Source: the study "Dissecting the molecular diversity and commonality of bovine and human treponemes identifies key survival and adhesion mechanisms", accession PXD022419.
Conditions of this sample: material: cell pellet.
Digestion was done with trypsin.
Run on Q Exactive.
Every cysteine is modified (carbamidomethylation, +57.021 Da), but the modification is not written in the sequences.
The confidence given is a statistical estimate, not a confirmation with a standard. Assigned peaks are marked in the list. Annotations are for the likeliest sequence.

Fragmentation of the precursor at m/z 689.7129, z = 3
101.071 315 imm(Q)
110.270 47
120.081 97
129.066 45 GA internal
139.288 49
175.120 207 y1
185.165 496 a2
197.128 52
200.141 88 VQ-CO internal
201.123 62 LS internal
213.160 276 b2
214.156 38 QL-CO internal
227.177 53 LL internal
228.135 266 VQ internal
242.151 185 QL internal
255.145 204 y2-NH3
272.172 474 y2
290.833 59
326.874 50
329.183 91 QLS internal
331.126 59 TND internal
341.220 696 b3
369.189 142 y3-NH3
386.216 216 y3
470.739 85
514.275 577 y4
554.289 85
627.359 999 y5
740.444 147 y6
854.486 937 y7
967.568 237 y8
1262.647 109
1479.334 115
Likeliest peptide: IVQLSGATNDTLNLLQNPR
Confidence in the match: secure, 99%
Modified residues: none
Formula: C88H151N27O30
Intensity explained: 90%
Source protein: Uncharacterized protein (HMPREF9195_00560, A0AA87NNN3)
Neutral mass: 2066.117 Da